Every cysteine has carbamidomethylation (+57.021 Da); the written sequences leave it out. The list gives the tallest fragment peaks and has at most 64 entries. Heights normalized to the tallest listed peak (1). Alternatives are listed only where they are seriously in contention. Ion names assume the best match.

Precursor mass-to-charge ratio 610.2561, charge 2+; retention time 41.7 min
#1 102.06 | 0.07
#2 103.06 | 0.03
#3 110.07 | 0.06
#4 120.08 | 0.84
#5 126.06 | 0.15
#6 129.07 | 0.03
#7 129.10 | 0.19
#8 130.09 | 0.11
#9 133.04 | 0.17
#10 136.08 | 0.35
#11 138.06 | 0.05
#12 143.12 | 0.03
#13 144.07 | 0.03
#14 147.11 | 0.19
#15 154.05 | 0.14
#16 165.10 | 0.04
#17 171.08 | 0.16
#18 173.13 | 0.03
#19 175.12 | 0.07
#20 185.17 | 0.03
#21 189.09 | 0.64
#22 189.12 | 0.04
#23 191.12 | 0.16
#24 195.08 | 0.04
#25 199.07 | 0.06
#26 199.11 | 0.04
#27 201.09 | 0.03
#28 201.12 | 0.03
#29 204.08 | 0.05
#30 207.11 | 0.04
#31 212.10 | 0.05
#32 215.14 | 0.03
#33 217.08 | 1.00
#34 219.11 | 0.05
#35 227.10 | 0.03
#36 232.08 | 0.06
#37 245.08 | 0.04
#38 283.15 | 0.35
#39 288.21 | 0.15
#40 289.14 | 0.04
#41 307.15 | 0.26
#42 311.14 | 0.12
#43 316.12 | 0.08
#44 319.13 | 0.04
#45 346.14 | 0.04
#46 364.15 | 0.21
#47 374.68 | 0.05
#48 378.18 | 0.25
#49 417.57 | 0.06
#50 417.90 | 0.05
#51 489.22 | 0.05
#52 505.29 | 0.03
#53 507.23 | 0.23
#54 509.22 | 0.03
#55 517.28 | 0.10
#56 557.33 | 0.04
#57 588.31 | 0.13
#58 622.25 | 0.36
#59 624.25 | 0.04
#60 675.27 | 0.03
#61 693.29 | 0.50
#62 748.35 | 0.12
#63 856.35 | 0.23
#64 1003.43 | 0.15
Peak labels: 147.11 is y1 +K | 307.15 is y2 +C | 378.18 is y3 +A | 507.23 is y4 +E | 622.25 is y5 +N(deam) | 693.29 is y6 +A | 856.35 is y7 +Y | 1003.43 is y8 +F | 217.08 is b2 +SE | 364.15 is b3 +F | 129.10 is y1-H2O | 130.09 is y1-NH3 | 289.14 is y2-H2O | 489.22 is y4-H2O | 199.07 is b2-H2O | 346.14 is b3-H2O | 189.09 is a2 | 201.09 is EA internal | 204.08 is AC-CO internal | 232.08 is AC internal | 245.08 is N(deam)E internal | 283.15 is FY-CO internal | 311.14 is FY internal | 316.12 is AN(deam)E internal | 102.06 is Imm-E | 120.08 is Imm-F | 133.04 is Imm-C(cam) | 136.08 is Imm-Y
Proposed sequence: SEFYAN(deam)EACK
Estimated confidence: confident, 99%
Chemical formula: C52H74N12O20S
Explained intensity: 75%
Bond coverage: 8 of 9
Precursor neutral mass: 1218.498 Da

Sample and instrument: Sampled organism(s): Homo sapiens. Recorded for this sample: method: Q Exactive, LC-MS/MS. Digestion protease: trypsin. Fragment ions were generated by HCD.